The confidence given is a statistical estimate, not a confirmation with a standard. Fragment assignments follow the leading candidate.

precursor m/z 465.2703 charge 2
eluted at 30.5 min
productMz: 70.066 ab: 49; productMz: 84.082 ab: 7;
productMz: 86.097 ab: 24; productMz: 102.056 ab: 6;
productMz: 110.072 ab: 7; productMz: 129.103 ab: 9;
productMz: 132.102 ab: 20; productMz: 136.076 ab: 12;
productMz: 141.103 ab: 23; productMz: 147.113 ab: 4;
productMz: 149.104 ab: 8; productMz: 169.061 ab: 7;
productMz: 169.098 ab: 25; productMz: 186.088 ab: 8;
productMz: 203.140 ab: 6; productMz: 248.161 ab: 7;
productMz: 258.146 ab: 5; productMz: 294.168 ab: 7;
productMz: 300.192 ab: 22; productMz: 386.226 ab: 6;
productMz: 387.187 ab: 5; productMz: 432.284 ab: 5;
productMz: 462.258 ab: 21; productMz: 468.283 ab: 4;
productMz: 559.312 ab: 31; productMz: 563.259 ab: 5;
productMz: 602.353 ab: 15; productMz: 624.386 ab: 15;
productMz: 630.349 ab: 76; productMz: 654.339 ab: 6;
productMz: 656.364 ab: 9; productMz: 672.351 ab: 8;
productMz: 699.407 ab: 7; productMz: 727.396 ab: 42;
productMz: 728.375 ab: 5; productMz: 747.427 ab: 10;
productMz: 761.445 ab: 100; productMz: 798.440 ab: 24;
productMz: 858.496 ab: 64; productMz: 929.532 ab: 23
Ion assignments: [(70.066, "immonium P"), (86.097, "immonium L/I"), (110.072, "immonium H"), (132.102, "y1"), (141.103, "a2"), (169.098, "b2"), (203.140, "y2"), (294.168, "internal HR"), (300.192, "y3"), (462.258, "b4"), (468.283, "y5"), (559.312, "b5"), (602.353, "a6"), (624.386, "y6"), (630.349, "b6"), (656.364, "internal PHRPAP"), (699.407, "a7"), (727.396, "b7"), (761.445, "y7"), (798.440, "b8"), (858.496, "y8"), (929.532, "precursor")]
Assignment: APHRPAPAL
Match confidence: 0.99
Could also be: none in contention
PTMs: none
Formula: C42H68N14O10
Calculated mass: 928.5243 Da
Matched intensity: 83%
Cleavages seen: 8 of 8
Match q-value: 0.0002
Source protein: Gelsolin (GSN, P06396)
Protein positions: 2-10
Species: Homo sapiens
Order not fixed by the main ion series: none

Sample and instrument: The sample material stems from Homo sapiens. Tumor homogenized in CHAPS lysis buffer; MHC class I peptides immunoprecipitated with W6/32 antibody beads, dried; nano-LC C18 56-min gradient on Q Exactive HF, data-dependent top-20 MS/MS. The sample: material: ovarian tumor tissue; clinical group: high-grade serous ovarian carcinoma; extract: MHC class I immunoprecipitated peptides (W6/32). Measurement was carried out with no protease digestion. Instrument: Q Exactive HF.